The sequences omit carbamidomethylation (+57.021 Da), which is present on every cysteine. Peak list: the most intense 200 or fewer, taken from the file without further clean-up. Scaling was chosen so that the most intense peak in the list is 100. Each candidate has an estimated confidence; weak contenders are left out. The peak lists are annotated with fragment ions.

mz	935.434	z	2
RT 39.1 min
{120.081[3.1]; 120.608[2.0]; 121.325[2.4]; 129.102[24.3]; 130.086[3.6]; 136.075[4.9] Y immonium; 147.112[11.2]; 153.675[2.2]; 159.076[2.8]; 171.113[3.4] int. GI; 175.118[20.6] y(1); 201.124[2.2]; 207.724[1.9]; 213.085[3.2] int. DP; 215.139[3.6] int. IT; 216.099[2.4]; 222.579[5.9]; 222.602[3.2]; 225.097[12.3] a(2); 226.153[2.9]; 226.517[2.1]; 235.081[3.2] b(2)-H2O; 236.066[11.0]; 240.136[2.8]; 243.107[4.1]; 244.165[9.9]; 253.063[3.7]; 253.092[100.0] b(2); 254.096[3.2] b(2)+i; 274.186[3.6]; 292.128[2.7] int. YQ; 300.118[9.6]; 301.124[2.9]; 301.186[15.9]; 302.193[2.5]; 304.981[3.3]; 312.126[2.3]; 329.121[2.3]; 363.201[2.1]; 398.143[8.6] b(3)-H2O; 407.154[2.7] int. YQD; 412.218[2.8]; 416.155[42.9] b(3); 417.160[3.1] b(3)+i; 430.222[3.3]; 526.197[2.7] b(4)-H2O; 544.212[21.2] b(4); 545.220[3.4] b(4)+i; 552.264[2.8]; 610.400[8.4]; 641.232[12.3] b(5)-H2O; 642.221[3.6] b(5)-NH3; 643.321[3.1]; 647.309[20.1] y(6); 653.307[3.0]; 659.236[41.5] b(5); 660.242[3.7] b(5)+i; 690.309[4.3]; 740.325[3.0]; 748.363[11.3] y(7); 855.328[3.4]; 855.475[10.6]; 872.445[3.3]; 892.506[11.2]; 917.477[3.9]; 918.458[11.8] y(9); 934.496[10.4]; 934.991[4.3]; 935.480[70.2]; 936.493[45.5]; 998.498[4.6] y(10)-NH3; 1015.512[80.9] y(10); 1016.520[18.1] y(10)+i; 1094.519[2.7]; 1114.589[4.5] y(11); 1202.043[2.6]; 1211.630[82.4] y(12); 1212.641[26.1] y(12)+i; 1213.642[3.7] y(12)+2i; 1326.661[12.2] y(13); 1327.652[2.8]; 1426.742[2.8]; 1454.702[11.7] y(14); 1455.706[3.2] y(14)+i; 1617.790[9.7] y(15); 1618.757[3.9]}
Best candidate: DHYQDPVPGITPSSSNR (very strong, 99%)
Bonds covered: 10 of 16; Observed mass: 1868.853 Da; Order not shown by the fragments: D1-H2, G9-I10, P12-N16

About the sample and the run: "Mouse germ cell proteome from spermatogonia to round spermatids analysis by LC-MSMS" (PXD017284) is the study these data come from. The sample comes from Mus musculus. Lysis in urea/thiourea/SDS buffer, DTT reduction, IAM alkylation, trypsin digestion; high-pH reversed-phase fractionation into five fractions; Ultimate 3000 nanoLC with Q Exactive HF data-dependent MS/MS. Sample details: material: male germ cells; fraction: fraction 1. Enzymatic digestion was performed using trypsin. Fragmentation by HCD; spectra measured on Q Exactive HF.